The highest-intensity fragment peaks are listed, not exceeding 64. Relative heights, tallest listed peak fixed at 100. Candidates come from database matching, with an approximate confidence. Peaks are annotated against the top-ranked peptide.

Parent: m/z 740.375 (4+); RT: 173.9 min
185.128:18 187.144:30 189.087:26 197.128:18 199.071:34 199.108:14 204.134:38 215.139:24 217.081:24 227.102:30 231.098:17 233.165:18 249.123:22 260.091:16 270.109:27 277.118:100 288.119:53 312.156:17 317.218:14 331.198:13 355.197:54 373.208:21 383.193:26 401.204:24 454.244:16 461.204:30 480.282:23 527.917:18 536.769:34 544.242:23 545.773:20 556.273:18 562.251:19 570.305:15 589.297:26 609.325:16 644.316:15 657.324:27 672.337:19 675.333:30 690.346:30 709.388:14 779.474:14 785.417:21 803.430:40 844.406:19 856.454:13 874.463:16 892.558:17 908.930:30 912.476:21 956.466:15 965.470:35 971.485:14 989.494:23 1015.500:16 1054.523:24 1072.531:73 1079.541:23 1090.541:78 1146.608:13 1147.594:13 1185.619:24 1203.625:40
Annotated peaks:
* 204.134 = y2
* 317.218 = y3
* 480.282 = y4
* 609.325 = y5
* 844.406 = y14 2+
* 908.930 = y15 2+
* 965.470 = y16 2+
* 189.087 = b2
* 956.466 = y16-H2O 2+
* 556.273 = b6-H2O
* 912.476 = b10-H2O
Rank 1: TSGLQSAALTVLESETSHWHTIEYLGK, 90%
PTMs: none | Calculated monoisotopic mass: 2957.4771 Da | Share of listed intensity explained: 15% | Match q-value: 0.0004 | Protein: Alpha-amylase family protein (CT0304, Q8KFM2) | Species: Chlorobaculum tepidum | Stretches of unproven order: T1-S2, G3-V11, S14-I22, G26-K27

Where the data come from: The analysed material came from Chlorobaculum tepidum TLS. Sample details: material: whole cell lysate; time: 40 hours post incubation. Digested with trypsin. The peptide ions were fragmented by HCD.